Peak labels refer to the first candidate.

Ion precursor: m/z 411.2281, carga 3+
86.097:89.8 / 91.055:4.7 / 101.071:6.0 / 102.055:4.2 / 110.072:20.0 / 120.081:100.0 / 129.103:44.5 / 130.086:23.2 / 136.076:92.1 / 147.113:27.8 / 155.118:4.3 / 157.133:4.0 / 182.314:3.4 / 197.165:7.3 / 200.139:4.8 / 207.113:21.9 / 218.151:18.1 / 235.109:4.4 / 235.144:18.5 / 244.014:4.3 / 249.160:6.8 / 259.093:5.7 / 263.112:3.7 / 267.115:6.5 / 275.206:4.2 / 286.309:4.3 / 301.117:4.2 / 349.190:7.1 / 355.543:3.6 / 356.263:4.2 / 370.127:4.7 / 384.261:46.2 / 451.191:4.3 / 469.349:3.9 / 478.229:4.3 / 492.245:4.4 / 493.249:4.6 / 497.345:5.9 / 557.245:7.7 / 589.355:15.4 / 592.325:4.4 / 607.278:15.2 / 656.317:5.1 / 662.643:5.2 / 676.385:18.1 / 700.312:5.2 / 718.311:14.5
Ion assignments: Imm-L/I at 86.097; Imm-Q at 101.071; Imm-E at 102.055; y1-18 at 129.103; y1-17 at 130.086; y1 at 147.113; b2 at 200.139; y2 at 218.151; y3 at 349.190; b4 at 384.261; a5 at 469.349; y4 at 478.229; b5 at 497.345; y5 at 607.278; y6-17 at 718.311
Potential peptides:
1) KAALIQEEMAK (99%)
Precursor mass error: -1.4 ppm
Share of listed intensity explained: 44%
Bonds covered: 8 of 10
Precursor neutral mass: 1230.662 Da
Order taken from the database: K1-A2, A3-L4

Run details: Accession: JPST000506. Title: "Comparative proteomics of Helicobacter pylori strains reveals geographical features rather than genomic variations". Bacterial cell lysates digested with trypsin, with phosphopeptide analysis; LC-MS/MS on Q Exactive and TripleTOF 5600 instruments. Cleaved with trypsin.